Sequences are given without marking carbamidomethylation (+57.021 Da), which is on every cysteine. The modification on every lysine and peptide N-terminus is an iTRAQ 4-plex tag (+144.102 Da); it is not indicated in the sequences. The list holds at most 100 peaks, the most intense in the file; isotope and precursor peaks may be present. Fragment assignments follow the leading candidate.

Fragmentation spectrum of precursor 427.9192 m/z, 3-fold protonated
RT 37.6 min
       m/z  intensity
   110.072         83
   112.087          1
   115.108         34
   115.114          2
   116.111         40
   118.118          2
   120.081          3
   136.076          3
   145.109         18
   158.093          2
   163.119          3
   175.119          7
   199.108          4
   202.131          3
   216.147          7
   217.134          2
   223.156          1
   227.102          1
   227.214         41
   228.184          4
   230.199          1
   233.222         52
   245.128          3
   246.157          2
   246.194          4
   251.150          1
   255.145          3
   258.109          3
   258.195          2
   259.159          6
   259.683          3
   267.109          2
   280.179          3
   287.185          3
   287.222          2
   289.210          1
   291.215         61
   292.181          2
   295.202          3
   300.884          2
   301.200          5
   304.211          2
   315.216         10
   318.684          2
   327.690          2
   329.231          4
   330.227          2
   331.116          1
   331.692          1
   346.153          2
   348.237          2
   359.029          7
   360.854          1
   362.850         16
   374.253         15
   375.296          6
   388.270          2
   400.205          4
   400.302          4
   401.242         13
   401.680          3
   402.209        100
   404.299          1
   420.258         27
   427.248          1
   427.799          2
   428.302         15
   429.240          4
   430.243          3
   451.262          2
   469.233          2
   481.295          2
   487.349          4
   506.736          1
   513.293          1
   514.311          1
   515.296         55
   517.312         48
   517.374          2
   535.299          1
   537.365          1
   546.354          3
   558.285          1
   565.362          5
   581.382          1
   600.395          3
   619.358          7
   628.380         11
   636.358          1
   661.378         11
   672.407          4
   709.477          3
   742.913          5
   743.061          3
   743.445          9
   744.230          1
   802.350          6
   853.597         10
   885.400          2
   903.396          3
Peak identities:
402.21,b3
110.07,H immonium
291.22,y1
515.30,b4
517.31,y3
116.11,tag reporter
115.11,tag reporter
420.26,y2
145.11,tag ion
628.38,b5
216.15,b1
259.16,y3++
199.11,PE-CO internal
287.19,b2
327.69,y4++
318.68,y4-H2O++
115.11,tag reporter
223.16,LH-CO internal
251.15,LH internal
636.36,y4-H2O
227.10,PE internal
Match: AADLLHPEK
Confidence in the match: high, 99%
PTMs: only the fixed ones; Chemical formula: C52[13C]6H96N14[15N]2O16; Backbone bonds with an ion: 8 of 8; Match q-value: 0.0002; Organism: Neisseria gonorrhoeae; Residues the ladder does not order: none

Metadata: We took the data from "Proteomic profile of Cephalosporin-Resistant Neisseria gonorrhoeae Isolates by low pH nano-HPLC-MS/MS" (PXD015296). Sample organism: Neisseria gonorrhoeae. Experimental condition: material: cells; medium: GC agar; time: 20 h growth; extract: whole-cell lysate, tryptic peptides; itraq channels: reference strain ATCC 49226 (114) and three cephalosporin-resistant clinical isolates (115, 116, 117). Enzyme: trypsin. MS/MS acquired on Q Exactive.